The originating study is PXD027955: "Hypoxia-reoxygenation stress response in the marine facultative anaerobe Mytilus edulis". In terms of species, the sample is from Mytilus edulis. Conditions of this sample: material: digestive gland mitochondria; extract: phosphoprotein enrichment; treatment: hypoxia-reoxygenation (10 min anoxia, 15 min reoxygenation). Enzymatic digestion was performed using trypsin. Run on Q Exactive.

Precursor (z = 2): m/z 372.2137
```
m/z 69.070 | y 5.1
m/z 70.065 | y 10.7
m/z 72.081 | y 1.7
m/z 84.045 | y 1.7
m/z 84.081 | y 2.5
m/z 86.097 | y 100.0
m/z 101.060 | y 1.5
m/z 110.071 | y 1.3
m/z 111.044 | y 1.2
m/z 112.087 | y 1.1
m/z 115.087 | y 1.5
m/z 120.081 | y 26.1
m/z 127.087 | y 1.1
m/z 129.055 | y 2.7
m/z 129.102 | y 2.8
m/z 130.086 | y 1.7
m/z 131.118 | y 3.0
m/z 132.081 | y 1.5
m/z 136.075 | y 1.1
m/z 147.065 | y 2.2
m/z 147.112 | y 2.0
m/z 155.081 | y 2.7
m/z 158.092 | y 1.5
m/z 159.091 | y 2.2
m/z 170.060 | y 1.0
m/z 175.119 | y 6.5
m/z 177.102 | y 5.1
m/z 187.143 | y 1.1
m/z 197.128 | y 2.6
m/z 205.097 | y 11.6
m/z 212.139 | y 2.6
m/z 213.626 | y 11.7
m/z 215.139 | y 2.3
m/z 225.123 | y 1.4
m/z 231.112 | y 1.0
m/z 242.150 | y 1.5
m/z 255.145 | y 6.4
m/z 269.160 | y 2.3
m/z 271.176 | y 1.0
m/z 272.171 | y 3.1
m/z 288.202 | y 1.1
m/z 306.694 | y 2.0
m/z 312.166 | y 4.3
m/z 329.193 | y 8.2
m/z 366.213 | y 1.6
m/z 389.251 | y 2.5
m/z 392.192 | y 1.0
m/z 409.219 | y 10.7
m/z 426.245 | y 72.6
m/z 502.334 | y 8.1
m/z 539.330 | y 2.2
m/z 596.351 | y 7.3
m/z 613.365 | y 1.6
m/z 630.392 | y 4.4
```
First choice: FGIPGPR (98%)
PTMs: none
Theoretical neutral mass: 742.4126 Da
Precursor error: +0.3 ppm
Cleavages seen: 6 of 6
Observed mass: 742.413 Da
Residues whose order the peaks leave open: none
Annotation: 70.07 is Imm-P | 86.10 is Imm-L/I | 112.09 is Imm-R-NH3 | 120.08 is Imm-F | 127.09 is int PG-CO | 155.08 is int PG | 158.09 is y1-NH3 | 175.12 is y1 | 177.10 is a2 | 205.10 is b2 | 213.63 is y4(2+) | 255.15 is y2-NH3 | 272.17 is y2 | 312.17 is y3-NH3 | 329.19 is y3 | 409.22 is y4-NH3 | 426.25 is y4 | 539.33 is y5 | 596.35 is y6